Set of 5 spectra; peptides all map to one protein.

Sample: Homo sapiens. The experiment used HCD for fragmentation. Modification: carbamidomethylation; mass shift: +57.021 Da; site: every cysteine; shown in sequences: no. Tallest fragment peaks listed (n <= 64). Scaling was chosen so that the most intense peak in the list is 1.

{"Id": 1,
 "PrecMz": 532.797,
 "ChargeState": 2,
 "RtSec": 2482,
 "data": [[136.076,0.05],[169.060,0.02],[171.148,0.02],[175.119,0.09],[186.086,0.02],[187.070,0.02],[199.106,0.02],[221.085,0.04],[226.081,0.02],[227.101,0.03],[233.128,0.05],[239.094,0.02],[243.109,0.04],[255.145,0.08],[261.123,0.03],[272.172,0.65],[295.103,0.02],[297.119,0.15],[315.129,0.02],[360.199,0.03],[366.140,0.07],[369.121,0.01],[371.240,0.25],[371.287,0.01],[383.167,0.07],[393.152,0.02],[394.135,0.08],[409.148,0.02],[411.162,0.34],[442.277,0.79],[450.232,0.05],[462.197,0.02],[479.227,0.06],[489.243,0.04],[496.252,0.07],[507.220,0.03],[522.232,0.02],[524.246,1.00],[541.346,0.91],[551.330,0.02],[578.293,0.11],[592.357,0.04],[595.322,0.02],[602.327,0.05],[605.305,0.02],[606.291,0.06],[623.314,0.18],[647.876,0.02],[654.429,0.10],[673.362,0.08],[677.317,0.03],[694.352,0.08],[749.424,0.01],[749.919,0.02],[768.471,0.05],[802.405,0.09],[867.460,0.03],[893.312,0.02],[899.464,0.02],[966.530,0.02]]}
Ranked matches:
  (pyro)-QGQNLVAVPR - secure
Annotation:
175.119 y1
272.172 y2
371.240 y3
442.277 y4
541.346 y5
654.429 y6
768.471 y7
169.060 b2
297.119 b3
411.162 b4
524.246 b5
623.314 b6
694.352 b7
255.145 y2-NH3
393.152 b4-H2O
394.135 b4-NH3
507.220 b5-NH3
605.305 b6-H2O
606.291 b6-NH3
383.167 a4
496.252 a5
595.322 a6
186.086 int(GQ)
243.109 int(QN)

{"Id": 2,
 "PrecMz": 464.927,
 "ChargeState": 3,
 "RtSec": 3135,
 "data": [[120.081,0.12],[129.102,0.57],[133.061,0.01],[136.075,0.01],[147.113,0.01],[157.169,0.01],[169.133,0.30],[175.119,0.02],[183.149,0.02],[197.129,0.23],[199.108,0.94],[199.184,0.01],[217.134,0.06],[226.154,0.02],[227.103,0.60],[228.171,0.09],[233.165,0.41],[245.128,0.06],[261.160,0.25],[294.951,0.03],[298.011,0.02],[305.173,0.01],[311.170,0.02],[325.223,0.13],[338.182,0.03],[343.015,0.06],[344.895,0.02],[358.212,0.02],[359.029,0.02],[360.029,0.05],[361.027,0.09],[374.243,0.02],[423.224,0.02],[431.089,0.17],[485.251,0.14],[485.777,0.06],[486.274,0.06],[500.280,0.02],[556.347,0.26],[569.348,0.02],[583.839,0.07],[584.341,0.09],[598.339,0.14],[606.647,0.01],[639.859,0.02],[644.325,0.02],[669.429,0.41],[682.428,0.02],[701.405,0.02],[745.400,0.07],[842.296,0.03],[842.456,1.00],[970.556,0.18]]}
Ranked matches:
  PEPVKPFLFYR - secure
Annotation:
175.119 y1
338.182 y2
485.251 y3
598.339 y4
745.400 y5
842.456 y6
970.556 y7
485.777 y7(2+)
583.839 y9(2+)
227.103 b2
423.224 b4
199.108 a2
169.133 int(PV-CO)
197.129 int(PV)
217.134 int(PF-CO)
226.154 int(KP)
228.171 int(VK)
233.165 int(FL-CO)
245.128 int(PF)
261.160 int(FL)
325.223 int(PVK)
358.212 int(PFL)
569.348 int(PVKPF)
682.428 int(PVKPFL)
120.081 imm(F)
136.075 imm(Y)
584.341 y9(2+) M+1

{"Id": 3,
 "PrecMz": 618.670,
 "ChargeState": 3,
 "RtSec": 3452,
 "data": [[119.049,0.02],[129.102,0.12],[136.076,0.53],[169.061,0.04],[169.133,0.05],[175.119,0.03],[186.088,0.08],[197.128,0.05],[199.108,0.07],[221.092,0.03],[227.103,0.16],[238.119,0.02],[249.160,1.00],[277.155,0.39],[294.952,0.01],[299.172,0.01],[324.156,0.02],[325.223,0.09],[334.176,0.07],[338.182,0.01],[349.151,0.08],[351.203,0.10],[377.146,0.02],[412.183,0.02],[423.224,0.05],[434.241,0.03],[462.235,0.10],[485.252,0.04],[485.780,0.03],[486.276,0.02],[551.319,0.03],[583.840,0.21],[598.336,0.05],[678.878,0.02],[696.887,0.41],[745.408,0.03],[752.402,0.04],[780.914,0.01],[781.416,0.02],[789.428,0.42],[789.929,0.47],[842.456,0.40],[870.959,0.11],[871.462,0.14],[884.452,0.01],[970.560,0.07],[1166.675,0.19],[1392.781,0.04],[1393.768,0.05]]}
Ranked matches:
  LYGQPEPVKPFLFYR - secure
Annotation:
175.119 y1
338.182 y2
485.252 y3
598.336 y4
745.408 y5
842.456 y6
970.560 y7
485.780 y7(2+)
1166.675 y9
583.840 y9(2+)
1392.781 y11
696.887 y11(2+)
789.428 y13(2+)
870.959 y14(2+)
277.155 b2
334.176 b3
462.235 b4
884.452 b8
752.402 y12-NH3(2+)
780.914 y13-NH3(2+)
249.160 a2
434.241 a4
169.133 int(PV-CO)
186.088 int(GQ)
197.128 int(PV)
199.108 int(PE-CO)
221.092 int(YG)
227.103 int(PE)
324.156 int(PEP)
325.223 int(PVK)
349.151 int(YGQ)
412.183 int(GQPE)
423.224 int(PEPV)
551.319 int(PEPVK)
136.076 imm(Y)
789.929 y13(2+) M+1
871.462 y14(2+) M+1

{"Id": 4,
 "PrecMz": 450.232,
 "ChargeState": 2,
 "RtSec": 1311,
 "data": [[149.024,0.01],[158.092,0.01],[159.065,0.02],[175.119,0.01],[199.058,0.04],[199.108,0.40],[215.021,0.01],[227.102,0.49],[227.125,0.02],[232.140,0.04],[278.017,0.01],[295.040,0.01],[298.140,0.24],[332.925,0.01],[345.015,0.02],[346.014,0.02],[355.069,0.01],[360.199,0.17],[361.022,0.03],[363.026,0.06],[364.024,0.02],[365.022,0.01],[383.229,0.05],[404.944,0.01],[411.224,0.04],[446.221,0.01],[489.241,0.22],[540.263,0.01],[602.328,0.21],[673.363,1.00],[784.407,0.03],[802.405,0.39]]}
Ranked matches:
  PEALEQGR - secure
Annotation:
175.119 y1
232.140 y2
360.199 y3
489.241 y4
602.328 y5
673.363 y6
802.405 y7
227.102 b2
298.140 b3
411.224 b4
540.263 b5
158.092 y1-NH3
199.108 a2
383.229 a4

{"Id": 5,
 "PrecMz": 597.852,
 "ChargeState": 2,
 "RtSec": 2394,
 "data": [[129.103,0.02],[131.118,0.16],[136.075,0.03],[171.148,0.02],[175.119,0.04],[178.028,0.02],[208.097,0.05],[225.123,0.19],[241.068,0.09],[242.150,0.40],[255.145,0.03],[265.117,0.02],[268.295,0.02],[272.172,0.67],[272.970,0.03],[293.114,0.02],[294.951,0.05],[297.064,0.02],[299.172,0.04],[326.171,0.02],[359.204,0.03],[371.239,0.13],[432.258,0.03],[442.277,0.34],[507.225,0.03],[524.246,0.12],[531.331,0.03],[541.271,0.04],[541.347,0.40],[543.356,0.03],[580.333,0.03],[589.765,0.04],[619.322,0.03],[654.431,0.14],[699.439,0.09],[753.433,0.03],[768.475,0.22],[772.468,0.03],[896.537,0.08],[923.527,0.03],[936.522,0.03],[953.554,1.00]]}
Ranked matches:
  LQGQNLVAVPR - secure
Annotation:
175.119 y1
272.172 y2
371.239 y3
442.277 y4
541.347 y5
654.431 y6
768.475 y7
896.537 y8
953.554 y9
242.150 b2
299.172 b3
541.271 b5
753.433 b7
923.527 b9
255.145 y2-NH3
936.522 y9-NH3
225.123 b2-NH3
524.246 b5-NH3

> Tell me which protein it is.
Interleukin-36 gamma (IL36G, Q9NZH8).

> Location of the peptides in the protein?
LQGQNLVAVPR (37-47), QGQNLVAVPR (38-47), PEALEQGR (64-71), LYGQPEPVKPFLFYR (107-121), PEPVKPFLFYR (111-121).

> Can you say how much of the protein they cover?
In residues: 34 of 169, or 20%.